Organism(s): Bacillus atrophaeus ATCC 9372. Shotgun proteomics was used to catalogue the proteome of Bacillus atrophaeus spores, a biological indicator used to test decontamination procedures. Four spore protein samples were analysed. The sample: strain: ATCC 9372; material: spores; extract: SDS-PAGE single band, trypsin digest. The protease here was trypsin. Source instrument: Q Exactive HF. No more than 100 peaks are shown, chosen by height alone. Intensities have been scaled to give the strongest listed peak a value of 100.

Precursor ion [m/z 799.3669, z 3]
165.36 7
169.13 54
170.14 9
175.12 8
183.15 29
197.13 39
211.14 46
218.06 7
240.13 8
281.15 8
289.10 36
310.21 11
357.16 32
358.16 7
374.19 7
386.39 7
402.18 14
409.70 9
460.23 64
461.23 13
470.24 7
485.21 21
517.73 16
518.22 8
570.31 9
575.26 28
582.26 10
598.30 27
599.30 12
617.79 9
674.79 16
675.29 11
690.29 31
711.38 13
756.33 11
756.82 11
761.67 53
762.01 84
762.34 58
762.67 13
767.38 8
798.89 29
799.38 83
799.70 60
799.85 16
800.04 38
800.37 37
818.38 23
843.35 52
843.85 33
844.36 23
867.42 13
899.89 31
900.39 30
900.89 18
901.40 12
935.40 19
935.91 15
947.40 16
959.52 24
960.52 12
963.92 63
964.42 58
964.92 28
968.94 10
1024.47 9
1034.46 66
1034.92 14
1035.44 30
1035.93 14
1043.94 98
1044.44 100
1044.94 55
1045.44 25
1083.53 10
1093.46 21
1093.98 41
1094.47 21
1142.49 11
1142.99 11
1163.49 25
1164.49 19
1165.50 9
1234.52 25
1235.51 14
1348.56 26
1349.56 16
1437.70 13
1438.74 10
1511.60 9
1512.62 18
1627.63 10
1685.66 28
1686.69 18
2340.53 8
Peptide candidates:
#1 IPVC[Carbamidomethyl]GAISSYNAESEKDDMGPR, probability 99%
Molecular formula: C99H158N28O37S2; Precursor mass error: +0.2 ppm; Backbone bonds with an ion: 18 of 21; Protein match: Oxidoreductase (BATR1942_01325, A0ABM5LU34); Taxon: Bacillus atrophaeus; Order not shown by the fragments: M19-P21
Matched peaks: 1044.44 y19²⁺+i, 1043.94 y19²⁺, 762.01 y21³⁺+i, 1034.46 y9, 460.23 y4, 963.92 y18²⁺, 964.42 y18²⁺+i, 762.34 y21³⁺+2i, 1044.94 y19²⁺+2i, 169.13 internal PV-CO, 761.67 y21³⁺, 843.35 y15²⁺, 211.14 b2, 197.13 internal PV, 289.10 internal C[Carbamidomethyl]GA, 843.85 y15²⁺+i, 357.16 internal PVC[Carbamidomethyl], 690.29 y6, 899.89 y16²⁺, 900.39 y16²⁺+i, 1035.44 y19-NH3²⁺, 183.15 a2, 575.26 y5, 964.92 y18²⁺+2i, 598.30 b6, 1348.56 y12, 1163.49 y10, 1234.52 y11, 844.36 y15²⁺+2i, 818.38 y7, 485.21 internal PVC[Carbamidomethyl]GA, 1093.46 y20²⁺, 935.40 y17²⁺, 1164.49 y10+i, 900.89 y16²⁺+2i, 947.40 y8, 1349.56 y12+i, 517.73 y9²⁺, 674.79 y12²⁺, 935.91 y17²⁺+i, 402.18 internal C[Carbamidomethyl]GAI, 1034.92 y19-H2O²⁺, 867.42 b9-H2O, 461.23 y4+i, 711.38 b7, 762.67 y21³⁺+3i, 901.40 y16²⁺+3i, 599.30 b6+i, 310.21 b3, 675.29 y12²⁺+i, 756.33 y13²⁺, 756.82 y13²⁺+i, 968.94 b18²⁺, 582.26 y10²⁺, 170.14 internal PV-CO+i, 409.70 y7²⁺, 1165.50 y10+2i, 570.31 a6, 175.12 y1, 470.24 b4, 218.06 internal C[Carbamidomethyl]G, 358.16 internal PVC[Carbamidomethyl]+i